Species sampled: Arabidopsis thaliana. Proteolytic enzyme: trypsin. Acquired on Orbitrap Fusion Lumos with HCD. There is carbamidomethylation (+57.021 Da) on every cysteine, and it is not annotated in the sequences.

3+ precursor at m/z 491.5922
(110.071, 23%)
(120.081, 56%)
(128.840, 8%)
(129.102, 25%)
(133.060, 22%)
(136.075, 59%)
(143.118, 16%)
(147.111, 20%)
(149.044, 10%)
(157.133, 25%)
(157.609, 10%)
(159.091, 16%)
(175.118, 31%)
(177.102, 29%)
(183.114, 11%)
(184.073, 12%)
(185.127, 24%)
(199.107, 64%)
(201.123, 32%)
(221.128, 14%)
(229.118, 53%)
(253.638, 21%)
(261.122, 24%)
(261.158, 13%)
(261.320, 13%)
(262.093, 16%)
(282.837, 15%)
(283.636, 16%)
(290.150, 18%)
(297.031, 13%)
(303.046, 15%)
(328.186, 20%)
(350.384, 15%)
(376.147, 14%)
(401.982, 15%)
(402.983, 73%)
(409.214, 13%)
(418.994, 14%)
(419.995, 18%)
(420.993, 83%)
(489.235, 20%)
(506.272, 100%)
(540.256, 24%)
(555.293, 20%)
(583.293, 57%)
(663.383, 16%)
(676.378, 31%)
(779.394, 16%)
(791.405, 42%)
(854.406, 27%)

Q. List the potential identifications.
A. SRGPNAVDGLPSFR
Posterior probability: 0.99

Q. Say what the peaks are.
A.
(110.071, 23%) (none)
(120.081, 56%) (immonium F)
(128.840, 8%) (none)
(129.102, 25%) (none)
(133.060, 22%) (none)
(136.075, 59%) (none)
(143.118, 16%) (none)
(147.111, 20%) (none)
(149.044, 10%) (none)
(157.133, 25%) (none)
(157.609, 10%) (none)
(159.091, 16%) (none)
(175.118, 31%) (y1)
(177.102, 29%) (none)
(183.114, 11%) (none)
(184.073, 12%) (none)
(185.127, 24%) (none)
(199.107, 64%) (none)
(201.123, 32%) (none)
(221.128, 14%) (none)
(229.118, 53%) (none)
(253.638, 21%) (y4^2)
(261.122, 24%) (none)
(261.158, 13%) (none)
(261.320, 13%) (none)
(262.093, 16%) (none)
(282.837, 15%) (none)
(283.636, 16%) (b6-17^2)
(290.150, 18%) (none)
(297.031, 13%) (none)
(303.046, 15%) (none)
(328.186, 20%) (none)
(350.384, 15%) (none)
(376.147, 14%) (none)
(401.982, 15%) (none)
(402.983, 73%) (none)
(409.214, 13%) (y3)
(418.994, 14%) (none)
(419.995, 18%) (none)
(420.993, 83%) (none)
(489.235, 20%) (none)
(506.272, 100%) (y4)
(540.256, 24%) (none)
(555.293, 20%) (a6)
(583.293, 57%) (b6)
(663.383, 16%) (none)
(676.378, 31%) (y6)
(779.394, 16%) (b8-18)
(791.405, 42%) (y7)
(854.406, 27%) (b9)

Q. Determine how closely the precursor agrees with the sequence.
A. Since the calculated m/z is 491.5917, the error works out to +1.1 ppm.

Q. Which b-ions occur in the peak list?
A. b6 and b9.